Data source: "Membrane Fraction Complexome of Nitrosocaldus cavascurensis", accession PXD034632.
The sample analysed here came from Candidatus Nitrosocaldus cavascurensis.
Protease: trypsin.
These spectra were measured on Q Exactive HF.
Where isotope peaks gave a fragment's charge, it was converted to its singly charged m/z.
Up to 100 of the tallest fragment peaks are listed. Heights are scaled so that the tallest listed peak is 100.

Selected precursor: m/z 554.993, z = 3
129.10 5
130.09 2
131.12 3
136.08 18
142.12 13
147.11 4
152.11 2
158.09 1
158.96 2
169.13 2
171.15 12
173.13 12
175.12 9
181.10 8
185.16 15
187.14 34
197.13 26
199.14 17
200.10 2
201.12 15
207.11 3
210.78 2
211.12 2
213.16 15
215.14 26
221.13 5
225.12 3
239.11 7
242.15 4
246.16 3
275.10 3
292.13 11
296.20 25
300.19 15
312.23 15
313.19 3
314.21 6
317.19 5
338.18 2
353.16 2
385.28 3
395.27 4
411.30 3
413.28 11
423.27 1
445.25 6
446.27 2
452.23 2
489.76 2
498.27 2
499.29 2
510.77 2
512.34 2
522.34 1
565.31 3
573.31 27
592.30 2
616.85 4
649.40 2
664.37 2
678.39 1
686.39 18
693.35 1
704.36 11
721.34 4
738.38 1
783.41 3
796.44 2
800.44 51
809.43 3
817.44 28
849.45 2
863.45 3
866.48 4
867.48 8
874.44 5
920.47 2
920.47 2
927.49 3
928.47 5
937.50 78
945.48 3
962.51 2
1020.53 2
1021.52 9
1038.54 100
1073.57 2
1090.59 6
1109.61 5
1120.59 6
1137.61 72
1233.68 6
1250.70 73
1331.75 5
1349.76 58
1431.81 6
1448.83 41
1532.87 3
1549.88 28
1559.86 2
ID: ITVVIVTHNIQQAAR (0.99)
Chemical formula: C73H127N23O21
Calculated monoisotopic mass: 1661.9577 Da
Bond coverage: 14 of 14
From protein: Phosphate transporter subunit ATP-binding component of ABC superfamily (pstB, A0A2K5ATB6)
Species: Candidatus Nitrosocaldus
Precursor neutral mass: 1661.957 Da
Stretches of unproven order: none
Marked peaks:
- y1-17, 158.09
- internal VV-28, 171.15
- internal TV-28, 173.13
- y1, 175.12
- internal VI-28, 185.16
- a2, 187.14
- b2-18, 197.13
- internal VV, 199.14
- internal QA, 200.10
- internal TV, 201.12
- internal TH-28, 211.12
- internal VI, 213.16
- b2, 215.14
- internal TH, 239.11
- internal IQ, 242.15
- y2, 246.16
- b3-18, 296.20
- internal TVV, 300.19
- internal VVI, 312.23
- b3, 314.21
- y3, 317.19
- internal VTH, 338.18
- internal THN, 353.16
- a4, 385.28
- b4-18, 395.27
- internal VVIV, 411.30
- b4, 413.28
- b8-18^2, 423.27
- y4, 445.25
- internal VTHN, 452.23
- y9-18^2, 510.77
- y5, 573.31
- y11-18^2, 616.85
- y6, 686.39
- y7-17, 783.41
- y7, 800.44
- y8-17, 920.47
- y8, 937.50
- y9-18, 1020.53
- y9-17, 1021.52
- y9, 1038.54
- y10-17, 1120.59
- y10, 1137.61
- y11-17, 1233.68
- y11, 1250.70
- y12-18, 1331.75
- y12, 1349.76
- y13-17, 1431.81
- y13, 1448.83
- y14, 1549.88